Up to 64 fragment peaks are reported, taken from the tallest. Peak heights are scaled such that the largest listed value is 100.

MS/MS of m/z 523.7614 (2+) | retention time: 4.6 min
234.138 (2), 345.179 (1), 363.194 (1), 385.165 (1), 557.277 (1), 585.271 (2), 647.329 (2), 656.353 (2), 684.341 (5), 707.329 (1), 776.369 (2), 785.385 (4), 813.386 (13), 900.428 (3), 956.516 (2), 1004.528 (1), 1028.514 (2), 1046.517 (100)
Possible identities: {"NREGGAVESK": "almost certain, 99%"}
Mods: none | Calculated mass: 1045.5152 Da | Share of listed intensity explained: 91% | Bond coverage: 6 of 9 | Precursor neutral mass: 1045.508 Da | Cleavage: one end was not made by the enzyme
Fragment annotation:
234.138 2 ?
345.179 1 y3-H2O
363.194 1 y3
385.165 1 ?
557.277 1 a6
585.271 2 b6
647.329 2 y7
656.353 2 ?
684.341 5 b7
707.329 1 ?
776.369 2 y8
785.385 4 a8
813.386 13 b8
900.428 3 b9
956.516 2 ?
1004.528 1 ?
1028.514 2 ?
1046.517 100 precursor

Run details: Species of origin: Sus scrofa domesticus. Experimental condition: material: wound fluid from dressing; time: 24 hours post infection (day 1); extract: endogenous peptides (30 kDa filtrate). The digesting enzyme was trypsin. Source instrument: timsTOF HT.